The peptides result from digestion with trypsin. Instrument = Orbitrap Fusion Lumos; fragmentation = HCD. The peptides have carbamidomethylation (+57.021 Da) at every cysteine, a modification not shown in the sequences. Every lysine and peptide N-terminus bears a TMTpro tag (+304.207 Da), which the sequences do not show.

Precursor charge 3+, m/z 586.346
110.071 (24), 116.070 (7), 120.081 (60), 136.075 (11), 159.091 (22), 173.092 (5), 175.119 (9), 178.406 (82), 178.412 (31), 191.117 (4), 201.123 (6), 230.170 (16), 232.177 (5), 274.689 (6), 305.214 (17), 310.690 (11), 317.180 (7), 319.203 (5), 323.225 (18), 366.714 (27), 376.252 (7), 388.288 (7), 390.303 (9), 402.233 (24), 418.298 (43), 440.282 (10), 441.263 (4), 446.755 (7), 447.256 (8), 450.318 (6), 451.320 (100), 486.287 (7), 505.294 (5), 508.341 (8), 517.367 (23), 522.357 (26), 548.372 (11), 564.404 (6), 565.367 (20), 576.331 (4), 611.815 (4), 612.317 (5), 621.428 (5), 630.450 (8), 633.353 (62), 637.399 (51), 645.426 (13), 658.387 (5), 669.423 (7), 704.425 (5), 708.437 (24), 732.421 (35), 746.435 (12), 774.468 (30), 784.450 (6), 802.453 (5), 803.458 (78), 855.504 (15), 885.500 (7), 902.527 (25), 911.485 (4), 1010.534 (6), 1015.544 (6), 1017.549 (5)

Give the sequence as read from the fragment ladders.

For the precursor at m/z 586.346 in charge state 3+, the neutral mass is 1756.016 Da.

The y ladder begins at 19.018 (water plus a proton) and is read from the C-terminus:
y1 451.320: +432.302 = K(+304.21)
y2 637.399: +186.079 = W
y3 708.437: +71.038 = A
y4 855.504: +147.067 = F
Interval from the last y ion to the full peptide (MH+): 901.52 = a stretch that the mass alone does not identify

b ladder (N-terminus first), start = proton (1.007):
b1 376.252: +375.245 = A with the terminal +304.21
b2 505.294: +129.042 = E
b3 576.331: +71.037 = A
b4 633.353: +57.022 = G
b5 732.421: +99.068 = V
b6 803.458: +71.037 = A
b7 902.527: +99.069 = V

AEAGVAVFAWK, calculated mass 1756.017 Da, is the peptide that was matched.

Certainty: confident, 99%
Peak identities:
mz,ion
451.320,y1
637.399,y2
319.203,y2²⁺
708.437,y3
855.504,y4
376.252,b1
505.294,b2
576.331,b3
633.353,b4
732.421,b5
803.458,b6
902.527,b7
310.690,y2-NH3²⁺
704.425,a5
120.081,immonium F
159.091,immonium W
305.214,tag ion